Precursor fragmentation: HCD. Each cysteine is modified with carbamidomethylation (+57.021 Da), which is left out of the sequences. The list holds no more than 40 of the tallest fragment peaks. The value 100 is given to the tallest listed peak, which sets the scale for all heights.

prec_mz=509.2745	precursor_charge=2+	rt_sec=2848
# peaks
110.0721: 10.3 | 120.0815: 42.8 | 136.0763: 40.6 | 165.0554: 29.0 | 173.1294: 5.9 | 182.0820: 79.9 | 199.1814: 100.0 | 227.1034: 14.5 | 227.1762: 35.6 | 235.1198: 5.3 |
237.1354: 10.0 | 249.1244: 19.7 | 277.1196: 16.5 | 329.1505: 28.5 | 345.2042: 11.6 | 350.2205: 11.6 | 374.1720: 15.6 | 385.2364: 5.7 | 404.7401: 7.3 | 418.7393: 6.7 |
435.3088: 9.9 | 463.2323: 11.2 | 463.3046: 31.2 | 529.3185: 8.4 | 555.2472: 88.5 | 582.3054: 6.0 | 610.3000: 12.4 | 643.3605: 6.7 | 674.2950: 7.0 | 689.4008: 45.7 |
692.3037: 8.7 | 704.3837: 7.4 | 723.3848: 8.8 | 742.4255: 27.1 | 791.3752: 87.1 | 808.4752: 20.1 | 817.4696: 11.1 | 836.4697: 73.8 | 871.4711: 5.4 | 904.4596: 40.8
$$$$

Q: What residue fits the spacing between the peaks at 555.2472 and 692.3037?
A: Difference 137.0565, in line with histidine (H) (residue mass 137.0589).

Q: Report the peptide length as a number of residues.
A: Residue count: 8.

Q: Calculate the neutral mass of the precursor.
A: 1016.534 Da, found by subtracting 1.00728 from the m/z and multiplying the difference by 2.

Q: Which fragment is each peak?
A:
| m/z | ion |
|---|---|
| 182.0820 | y1 +Y |
| 329.1505 | y2 +F |
| 555.2472 | y4 +PQ[+0.9840] |
| 692.3037 | y5 +H |
| 791.3752 | y6 +V |
| 904.4596 | y7 +I |
| 227.1762 | b2 +II |
| 463.3046 | b4 +VH |
| 689.4008 | b6 +PQ[+0.9840] |
| 345.2042 | b6++ |
| 836.4697 | b7 +F |
| 418.7393 | b7++ |
| 199.1814 | a2 |
| 435.3088 | a4 |
| 808.4752 | a7 |
| 227.1034 | int(PQ[+0.9840]) |
| 235.1198 | int(HP) |
| 237.1354 | int(VH) |
| 249.1244 | int(Q[+0.9840]F-CO) |
| 277.1196 | int(Q[+0.9840]F) |
| 350.2205 | int(IVH) |
| 374.1720 | int(PQ[+0.9840]F) |
| 463.2323 | int(VHPQ[+0.9840]) |
| 110.0721 | H immonium |
| 120.0815 | F immonium |
| 136.0763 | Y immonium |

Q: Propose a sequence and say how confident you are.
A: {"IIVHPQ[+0.9840]FY": 0.99}

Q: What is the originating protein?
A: Tryptase beta-2 (TPSB2, P20231), residues 107 to 114 (shared; other genes: 2).

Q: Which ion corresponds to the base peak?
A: m/z 199.1814 is labelled a2, which refers to the first 2 residues (II), charge 1+, minus CO.